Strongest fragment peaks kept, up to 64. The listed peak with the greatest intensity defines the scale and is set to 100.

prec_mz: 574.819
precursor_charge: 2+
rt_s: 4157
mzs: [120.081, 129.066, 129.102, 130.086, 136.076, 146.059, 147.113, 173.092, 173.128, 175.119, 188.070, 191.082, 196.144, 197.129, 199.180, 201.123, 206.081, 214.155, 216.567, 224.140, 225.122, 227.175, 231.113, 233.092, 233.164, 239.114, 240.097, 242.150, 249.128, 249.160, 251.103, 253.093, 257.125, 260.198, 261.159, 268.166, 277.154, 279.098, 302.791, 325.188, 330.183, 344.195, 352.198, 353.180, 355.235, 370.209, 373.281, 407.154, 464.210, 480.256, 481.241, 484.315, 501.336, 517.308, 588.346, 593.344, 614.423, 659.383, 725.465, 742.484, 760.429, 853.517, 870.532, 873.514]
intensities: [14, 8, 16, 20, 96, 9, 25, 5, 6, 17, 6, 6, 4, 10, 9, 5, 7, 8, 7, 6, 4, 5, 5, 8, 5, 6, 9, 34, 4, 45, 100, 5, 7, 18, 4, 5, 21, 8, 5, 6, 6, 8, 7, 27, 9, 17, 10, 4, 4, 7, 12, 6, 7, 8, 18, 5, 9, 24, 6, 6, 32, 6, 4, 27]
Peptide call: DYQQLQIIK (secure, 99%)
Modifications: none; Theoretical neutral mass: 1147.6237 Da; Share of listed intensity explained: 44%; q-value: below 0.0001; Protein: Pantothenate synthetase (panC, B4EUD2); Protein's organism: Proteus mirabilis; Order not fixed by the main ion series: none
Peaks accounted for: 147.113: y1, 260.198: y2, 373.281: y3, 501.336: y4, 614.423: y5, 742.484: y6, 870.532: y7, 517.308: y8^2, 279.098: b2, 407.154: b3, 129.102: y1-H2O, 130.086: y1-NH3, 484.315: y4-NH3, 725.465: y6-NH3, 853.517: y7-NH3, 251.103: a2, 355.235: internal LQI, 370.209: internal QQL, 136.076: immonium Y
Likely also present: LYLTAAATAVR/2 at m/z 575.33, with 175.119: y1, 277.154: b2, 588.346: y6, 659.383: y7, 760.429: y8, 873.514: y9

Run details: Species in the dataset: Candida albicans and Proteus mirabilis HI4320. The sample: strain: HI4320; medium: KBM cell culture medium; treatment: none (unconditioned medium); time: 5 h. Cleavage enzyme: trypsin. MS/MS acquired on Q Exactive HF.